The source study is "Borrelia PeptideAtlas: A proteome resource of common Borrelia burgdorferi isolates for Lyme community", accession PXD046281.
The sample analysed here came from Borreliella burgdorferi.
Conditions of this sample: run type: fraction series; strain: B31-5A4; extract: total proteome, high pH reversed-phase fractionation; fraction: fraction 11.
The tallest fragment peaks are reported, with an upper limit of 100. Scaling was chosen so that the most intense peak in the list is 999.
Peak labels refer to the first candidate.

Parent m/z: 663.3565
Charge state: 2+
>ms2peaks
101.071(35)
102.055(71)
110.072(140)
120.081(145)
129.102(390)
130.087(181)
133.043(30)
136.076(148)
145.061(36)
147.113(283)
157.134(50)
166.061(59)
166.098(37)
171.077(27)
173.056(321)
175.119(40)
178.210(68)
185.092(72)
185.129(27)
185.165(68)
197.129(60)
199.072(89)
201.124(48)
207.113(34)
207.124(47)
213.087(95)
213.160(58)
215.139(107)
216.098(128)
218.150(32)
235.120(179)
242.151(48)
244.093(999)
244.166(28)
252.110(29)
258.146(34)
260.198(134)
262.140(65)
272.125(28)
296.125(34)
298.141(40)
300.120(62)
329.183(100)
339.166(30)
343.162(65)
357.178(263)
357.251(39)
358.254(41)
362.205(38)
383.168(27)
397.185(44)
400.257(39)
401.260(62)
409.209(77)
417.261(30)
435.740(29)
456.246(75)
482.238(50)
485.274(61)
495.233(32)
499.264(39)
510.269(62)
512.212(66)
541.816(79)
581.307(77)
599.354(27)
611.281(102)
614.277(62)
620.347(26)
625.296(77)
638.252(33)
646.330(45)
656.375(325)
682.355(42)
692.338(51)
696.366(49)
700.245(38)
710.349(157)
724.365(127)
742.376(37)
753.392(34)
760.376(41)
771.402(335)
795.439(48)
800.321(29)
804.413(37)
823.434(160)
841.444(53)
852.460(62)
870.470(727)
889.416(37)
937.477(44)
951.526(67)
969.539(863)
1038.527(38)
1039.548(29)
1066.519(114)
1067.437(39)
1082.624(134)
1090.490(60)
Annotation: no assignments
Possible sequences: no peptide assigned